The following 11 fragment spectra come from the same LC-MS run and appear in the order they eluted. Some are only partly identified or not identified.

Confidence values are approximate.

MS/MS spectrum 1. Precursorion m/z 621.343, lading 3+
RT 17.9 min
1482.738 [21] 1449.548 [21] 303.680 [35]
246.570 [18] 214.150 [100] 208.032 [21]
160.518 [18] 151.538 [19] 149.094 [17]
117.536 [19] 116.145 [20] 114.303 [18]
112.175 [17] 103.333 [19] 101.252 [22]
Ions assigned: nothing assigned
Putative peptide: unidentified

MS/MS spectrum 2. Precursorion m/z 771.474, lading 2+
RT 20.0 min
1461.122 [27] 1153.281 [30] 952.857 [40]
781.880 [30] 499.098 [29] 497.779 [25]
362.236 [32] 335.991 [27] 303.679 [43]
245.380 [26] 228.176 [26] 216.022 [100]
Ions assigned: nothing assigned
Putative peptide: not identified

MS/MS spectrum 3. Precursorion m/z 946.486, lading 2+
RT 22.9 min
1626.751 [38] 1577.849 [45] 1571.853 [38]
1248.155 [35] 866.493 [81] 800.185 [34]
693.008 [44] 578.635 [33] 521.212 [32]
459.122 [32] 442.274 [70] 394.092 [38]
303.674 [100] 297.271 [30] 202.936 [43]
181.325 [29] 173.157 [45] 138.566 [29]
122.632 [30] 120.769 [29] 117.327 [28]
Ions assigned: nothing assigned
Putative peptide: unidentified

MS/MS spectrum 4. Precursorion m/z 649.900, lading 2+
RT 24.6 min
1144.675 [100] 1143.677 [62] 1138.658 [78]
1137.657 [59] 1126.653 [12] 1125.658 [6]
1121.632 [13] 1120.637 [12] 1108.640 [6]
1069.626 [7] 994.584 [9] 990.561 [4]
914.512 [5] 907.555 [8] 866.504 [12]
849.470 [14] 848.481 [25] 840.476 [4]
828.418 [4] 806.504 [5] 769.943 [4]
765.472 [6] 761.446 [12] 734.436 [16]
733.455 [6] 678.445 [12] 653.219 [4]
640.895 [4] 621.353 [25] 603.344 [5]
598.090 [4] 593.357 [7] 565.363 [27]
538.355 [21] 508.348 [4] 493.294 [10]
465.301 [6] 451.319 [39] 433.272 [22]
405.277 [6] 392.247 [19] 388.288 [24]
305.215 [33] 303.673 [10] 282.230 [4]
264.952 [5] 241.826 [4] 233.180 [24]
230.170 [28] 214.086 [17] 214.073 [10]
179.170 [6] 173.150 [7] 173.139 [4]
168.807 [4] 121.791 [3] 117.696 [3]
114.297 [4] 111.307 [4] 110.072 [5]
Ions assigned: nothing assigned
Putative peptide: none found

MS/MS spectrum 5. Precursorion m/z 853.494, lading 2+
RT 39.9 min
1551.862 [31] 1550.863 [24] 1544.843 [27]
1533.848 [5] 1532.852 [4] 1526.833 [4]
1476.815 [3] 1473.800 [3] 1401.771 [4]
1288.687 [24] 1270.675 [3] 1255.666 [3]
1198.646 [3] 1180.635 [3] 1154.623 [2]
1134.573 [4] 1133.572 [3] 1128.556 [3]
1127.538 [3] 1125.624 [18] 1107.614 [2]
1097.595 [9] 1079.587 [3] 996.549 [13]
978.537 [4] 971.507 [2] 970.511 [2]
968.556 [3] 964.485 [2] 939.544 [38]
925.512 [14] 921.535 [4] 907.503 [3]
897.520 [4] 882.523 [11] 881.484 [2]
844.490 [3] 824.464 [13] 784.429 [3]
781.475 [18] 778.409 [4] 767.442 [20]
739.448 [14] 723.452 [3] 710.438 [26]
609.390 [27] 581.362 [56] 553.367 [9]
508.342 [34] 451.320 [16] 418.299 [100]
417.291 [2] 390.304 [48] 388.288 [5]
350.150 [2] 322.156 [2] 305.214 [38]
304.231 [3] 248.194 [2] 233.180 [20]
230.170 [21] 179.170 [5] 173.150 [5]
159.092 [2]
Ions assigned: nothing assigned
Putative peptide: no confident match

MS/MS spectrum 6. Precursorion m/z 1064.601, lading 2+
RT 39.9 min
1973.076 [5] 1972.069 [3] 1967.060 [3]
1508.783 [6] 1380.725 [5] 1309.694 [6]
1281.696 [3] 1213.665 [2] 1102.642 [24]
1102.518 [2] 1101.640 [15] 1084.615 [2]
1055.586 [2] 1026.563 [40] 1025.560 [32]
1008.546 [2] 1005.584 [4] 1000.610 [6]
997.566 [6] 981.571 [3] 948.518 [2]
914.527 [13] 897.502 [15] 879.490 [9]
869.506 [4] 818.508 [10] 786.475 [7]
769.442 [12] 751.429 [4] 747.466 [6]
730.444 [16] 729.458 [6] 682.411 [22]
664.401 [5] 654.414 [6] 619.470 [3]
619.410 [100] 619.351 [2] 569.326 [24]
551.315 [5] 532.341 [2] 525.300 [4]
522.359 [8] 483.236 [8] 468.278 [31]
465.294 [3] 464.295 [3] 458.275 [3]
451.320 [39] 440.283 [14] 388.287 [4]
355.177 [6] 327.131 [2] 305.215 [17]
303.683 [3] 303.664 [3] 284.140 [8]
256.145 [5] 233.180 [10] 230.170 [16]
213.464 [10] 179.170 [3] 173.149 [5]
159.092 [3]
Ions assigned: nothing assigned
Putative peptide: unassigned

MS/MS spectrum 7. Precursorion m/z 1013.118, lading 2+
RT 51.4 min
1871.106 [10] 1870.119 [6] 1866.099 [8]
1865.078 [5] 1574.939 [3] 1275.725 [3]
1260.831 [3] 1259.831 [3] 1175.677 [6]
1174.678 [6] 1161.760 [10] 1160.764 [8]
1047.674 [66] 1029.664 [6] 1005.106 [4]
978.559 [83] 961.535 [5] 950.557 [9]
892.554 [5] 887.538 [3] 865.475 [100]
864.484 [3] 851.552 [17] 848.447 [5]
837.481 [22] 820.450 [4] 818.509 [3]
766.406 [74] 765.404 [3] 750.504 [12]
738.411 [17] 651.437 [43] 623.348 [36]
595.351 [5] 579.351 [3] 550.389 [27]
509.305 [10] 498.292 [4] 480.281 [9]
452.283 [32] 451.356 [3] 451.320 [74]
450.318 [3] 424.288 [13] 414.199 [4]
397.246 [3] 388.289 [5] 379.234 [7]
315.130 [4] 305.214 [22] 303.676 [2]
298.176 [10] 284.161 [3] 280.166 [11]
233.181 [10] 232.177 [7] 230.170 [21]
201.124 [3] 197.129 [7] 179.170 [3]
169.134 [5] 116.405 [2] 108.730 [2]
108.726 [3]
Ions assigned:
* 865.475 = b5
* 978.559 = b6
* 451.320 = y1
* 1047.674 = y7
* 452.283 = b1
* 550.389 = y2
* 837.481 = a5
* 305.214 = cleaved tag
* 424.288 = a1
* 750.504 = y4
* 280.166 = internal ISP-H2O
* 1161.760 = y8 isotope
* 298.176 = internal ISP
* 509.305 = b2
* 1160.764 = y8
* 1029.664 = y7-H2O
* 848.447 = b5-NH3
* 961.535 = b6-NH3
* 414.199 = internal GQDI
* 1275.725 = b9
* 201.124 = internal IS
Putative peptide: [TMTpro]-FGQDIISPLLSVK[TMTpro]
Certainty: 80%
Also possible: something unlisted (prob. 20%)

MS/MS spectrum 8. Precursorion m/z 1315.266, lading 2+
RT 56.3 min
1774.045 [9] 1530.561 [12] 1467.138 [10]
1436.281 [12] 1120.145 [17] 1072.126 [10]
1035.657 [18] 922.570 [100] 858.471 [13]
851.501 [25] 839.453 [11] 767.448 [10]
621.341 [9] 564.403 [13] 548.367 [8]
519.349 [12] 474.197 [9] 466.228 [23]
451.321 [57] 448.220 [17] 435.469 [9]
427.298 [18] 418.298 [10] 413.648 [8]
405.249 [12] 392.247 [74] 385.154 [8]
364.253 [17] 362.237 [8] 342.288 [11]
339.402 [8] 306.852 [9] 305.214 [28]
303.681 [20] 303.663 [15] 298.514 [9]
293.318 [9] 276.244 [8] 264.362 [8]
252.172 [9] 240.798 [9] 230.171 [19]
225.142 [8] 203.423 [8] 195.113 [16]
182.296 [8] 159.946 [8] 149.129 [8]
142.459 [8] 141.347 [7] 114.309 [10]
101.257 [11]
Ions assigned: nothing assigned
Putative peptide: no peptide assigned

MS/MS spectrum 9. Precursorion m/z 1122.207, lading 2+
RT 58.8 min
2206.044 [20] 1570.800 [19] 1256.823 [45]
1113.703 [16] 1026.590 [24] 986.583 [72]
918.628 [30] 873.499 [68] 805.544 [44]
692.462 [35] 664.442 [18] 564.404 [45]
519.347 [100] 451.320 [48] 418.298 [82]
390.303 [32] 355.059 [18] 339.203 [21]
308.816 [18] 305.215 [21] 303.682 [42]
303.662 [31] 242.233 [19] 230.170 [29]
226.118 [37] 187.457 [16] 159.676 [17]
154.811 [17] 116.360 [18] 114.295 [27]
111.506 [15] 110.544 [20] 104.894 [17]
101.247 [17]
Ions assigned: nothing assigned
Putative peptide: unknown

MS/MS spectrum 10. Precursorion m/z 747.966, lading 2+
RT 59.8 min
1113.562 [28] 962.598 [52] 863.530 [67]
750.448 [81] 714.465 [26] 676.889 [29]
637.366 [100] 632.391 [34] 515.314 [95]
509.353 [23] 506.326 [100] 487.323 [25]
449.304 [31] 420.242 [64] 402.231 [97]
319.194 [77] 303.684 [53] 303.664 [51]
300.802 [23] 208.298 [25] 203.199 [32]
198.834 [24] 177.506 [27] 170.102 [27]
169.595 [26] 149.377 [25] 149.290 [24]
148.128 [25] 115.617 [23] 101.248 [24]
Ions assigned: nothing assigned
Putative peptide: unassigned

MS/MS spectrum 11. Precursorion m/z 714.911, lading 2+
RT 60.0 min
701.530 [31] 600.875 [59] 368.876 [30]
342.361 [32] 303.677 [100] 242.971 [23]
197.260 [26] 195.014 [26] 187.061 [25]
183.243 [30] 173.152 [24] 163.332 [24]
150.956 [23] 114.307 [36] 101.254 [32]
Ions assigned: nothing assigned
Putative peptide: no confident match

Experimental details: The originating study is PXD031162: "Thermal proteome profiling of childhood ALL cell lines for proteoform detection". Organism(s): Homo sapiens. Experimental condition: material: cells; health: childhood B cell precursor acute lymphoblastic leukemia; extract: soluble protein after heat treatment; fraction: 56. Proteins were cut into peptides with trypsin. Spectra were acquired by HCD fragmentation; the instrument was Q Exactive HF.